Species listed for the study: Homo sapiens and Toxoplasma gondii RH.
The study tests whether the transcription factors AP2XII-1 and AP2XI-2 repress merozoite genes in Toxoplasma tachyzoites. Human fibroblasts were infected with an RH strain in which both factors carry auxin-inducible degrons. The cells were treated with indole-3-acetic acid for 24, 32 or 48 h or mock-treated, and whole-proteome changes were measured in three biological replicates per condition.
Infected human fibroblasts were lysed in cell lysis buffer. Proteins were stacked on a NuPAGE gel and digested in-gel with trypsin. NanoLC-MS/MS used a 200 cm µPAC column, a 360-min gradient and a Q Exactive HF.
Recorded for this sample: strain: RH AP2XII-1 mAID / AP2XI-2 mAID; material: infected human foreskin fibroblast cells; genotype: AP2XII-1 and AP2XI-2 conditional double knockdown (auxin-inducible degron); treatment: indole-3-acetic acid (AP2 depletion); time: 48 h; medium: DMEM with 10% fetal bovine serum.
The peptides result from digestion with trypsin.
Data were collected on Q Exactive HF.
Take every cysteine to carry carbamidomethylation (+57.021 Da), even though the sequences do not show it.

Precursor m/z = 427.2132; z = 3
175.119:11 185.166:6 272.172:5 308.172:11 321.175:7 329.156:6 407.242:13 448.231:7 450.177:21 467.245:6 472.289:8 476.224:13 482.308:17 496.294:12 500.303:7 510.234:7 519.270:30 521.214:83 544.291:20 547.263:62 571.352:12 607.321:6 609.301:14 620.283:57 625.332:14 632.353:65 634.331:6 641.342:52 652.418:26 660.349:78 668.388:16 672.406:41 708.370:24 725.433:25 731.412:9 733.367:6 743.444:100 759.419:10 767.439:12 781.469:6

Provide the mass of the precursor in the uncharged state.
1278.618 Da = 3 × (m/z − 1.00728).

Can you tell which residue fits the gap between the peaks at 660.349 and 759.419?
The separation is 99.070, consistent with valine (V) at residue mass 99.068.

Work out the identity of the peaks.
* 175.119 = y1
* 329.156 = b3
* 448.231 = a4
* 450.177 = y3
* 476.224 = b4
* 519.270 = a5
* 521.214 = y4
* 547.263 = b5
* 620.283 = y5
* 632.353 = a6
* 660.349 = b6
* 733.367 = y6
* 759.419 = b7

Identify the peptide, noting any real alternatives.
GRDFALVACDR, 0.99